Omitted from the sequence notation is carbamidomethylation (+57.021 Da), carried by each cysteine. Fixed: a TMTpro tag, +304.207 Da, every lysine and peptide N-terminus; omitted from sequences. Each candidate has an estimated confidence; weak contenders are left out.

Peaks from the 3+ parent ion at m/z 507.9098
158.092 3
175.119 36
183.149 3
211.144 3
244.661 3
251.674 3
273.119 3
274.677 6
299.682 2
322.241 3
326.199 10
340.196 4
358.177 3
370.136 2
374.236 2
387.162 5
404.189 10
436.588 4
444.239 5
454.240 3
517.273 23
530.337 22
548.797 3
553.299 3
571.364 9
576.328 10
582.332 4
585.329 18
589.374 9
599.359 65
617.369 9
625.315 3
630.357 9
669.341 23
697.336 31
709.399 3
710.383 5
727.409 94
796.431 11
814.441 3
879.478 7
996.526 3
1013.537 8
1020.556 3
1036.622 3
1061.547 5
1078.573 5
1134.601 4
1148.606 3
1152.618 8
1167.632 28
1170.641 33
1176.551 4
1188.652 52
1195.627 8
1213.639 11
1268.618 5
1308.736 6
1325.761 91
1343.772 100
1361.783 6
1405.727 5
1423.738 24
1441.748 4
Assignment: S[Phospho]RS[Phospho]PLLNDR
Probability correct: 99%
Calculated monoisotopic mass: 1520.7074 Da
Share of listed intensity explained: 30%
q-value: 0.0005
Neutral mass: 1520.708 Da
Stretches of unproven order: S1-S3, N7-D8
Ions assigned: 175.119 -> y1 +R, 404.189 -> y3 +ND, 517.273 -> y4 +L, 630.357 -> y5 +L, 727.409 -> y6 +P, 158.092 -> y1-NH3, 273.119 -> y2-NH3, 387.162 -> y3-NH3, 709.399 -> y6-H2O, 710.383 -> y6-NH3, 796.431 -> y7-H3PO4, 530.337 -> b2-H3PO4, 697.336 -> b3-H3PO4, 454.240 -> b5-H3PO4²⁺, 1020.556 -> b6-H3PO4, 1134.601 -> b7-H3PO4, 625.315 -> b8-H3PO4²⁺, 553.299 -> internal-PLLND

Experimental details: The sample derives from Mus musculus. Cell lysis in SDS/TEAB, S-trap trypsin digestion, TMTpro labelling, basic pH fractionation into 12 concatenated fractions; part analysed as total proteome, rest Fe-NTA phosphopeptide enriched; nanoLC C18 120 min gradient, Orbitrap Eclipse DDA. The sample: material: chondrocytes; extract: phosphopeptide enriched (Fe-NTA); fraction: 05. The digesting enzyme was trypsin.